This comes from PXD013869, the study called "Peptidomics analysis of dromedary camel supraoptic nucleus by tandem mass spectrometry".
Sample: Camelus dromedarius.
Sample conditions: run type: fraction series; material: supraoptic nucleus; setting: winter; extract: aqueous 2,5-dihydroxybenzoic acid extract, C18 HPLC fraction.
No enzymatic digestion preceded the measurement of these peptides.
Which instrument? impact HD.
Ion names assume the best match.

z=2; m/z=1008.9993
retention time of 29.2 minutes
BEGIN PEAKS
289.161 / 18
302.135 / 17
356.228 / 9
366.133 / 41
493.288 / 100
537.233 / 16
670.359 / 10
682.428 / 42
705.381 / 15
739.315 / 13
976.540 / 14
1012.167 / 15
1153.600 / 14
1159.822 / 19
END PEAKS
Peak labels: 537.233 is y5 | 739.315 is y7 +AM | 356.228 is b3 +KQV | 493.288 is b4 +H | 705.381 is b6 +PD | 976.540 is b9 +TGI
Leading candidate: KQVHPDTGISSKAMGIM(+15.99)NS (prob. 55%) / KQVHPDTGISSKAM(+15.99)GIMNS (prob. 35%)
These differ only in where the modification sits.